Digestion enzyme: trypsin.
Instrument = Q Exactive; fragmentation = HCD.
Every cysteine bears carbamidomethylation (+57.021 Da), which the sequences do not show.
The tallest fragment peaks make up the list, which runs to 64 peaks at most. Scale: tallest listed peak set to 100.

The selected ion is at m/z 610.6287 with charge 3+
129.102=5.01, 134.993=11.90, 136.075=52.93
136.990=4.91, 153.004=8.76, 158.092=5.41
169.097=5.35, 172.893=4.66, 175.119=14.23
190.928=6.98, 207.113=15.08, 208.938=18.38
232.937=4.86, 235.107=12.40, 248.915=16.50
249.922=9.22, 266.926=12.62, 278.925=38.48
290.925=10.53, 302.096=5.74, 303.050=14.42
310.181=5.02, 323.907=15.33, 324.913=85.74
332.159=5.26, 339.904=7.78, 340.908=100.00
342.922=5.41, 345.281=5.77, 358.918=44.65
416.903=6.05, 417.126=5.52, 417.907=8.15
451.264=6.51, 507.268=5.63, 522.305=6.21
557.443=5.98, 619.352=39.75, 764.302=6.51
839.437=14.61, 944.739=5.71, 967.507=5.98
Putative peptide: AYDDADLVQGYPAYIR - firm, 99%
Mods: none
Monoisotopic mass: 1828.8632 Da
Error: +0.6 ppm
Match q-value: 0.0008
Observed mass: 1828.864 Da
Peak assignments: 136.075: Imm-Y; 619.352: y5; 207.113: a2; 839.437: y7; 175.119: y1; 235.107: b2; 764.302: b7; 451.264: y3; 522.305: y4; 967.507: y8; 302.096: int DDA; 417.126: int DDAD; 158.092: y1-17; 332.159: int YPA; 310.181: y5^2